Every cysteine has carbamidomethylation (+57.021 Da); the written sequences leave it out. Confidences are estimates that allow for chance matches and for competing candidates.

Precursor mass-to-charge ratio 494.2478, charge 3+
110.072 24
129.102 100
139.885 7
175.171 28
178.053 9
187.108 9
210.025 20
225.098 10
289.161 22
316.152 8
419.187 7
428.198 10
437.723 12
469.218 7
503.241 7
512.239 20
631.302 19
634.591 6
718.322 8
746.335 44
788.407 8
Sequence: ETVKPAHSHGFDR
Match probability: 90%
Molecular formula: C64H97N21O20 | Matched intensity: 27% | Bond coverage: 4 of 12 | From protein: Cell division protein FtsZ (ftsZ, A0A0H2ZNE0) | Protein positions: 337-349 | Observed mass: 1479.722 Da | Stretches of unproven order: E1-K4, P5-A6, H9-R13
Peak annotations:
110.072 24 immonium H
129.102 100 ?
139.885 7 ?
175.171 28 ?
178.053 9 ?
187.108 9 ?
210.025 20 ?
225.098 10 ?
289.161 22 ?
316.152 8 y5 2+
419.187 7 y7-H2O 2+
428.198 10 y7 2+
437.723 12 ?
469.218 7 ?
503.241 7 y9-H2O 2+
512.239 20 y9 2+
631.302 19 y5
634.591 6 ?
718.322 8 y6
746.335 44 ?
788.407 8 ?

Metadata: Organisms in this study: Streptococcus pneumoniae TIGR4 and Streptococcus pneumoniae D39. Protease for the digest: trypsin. Data were collected on Q Exactive HF.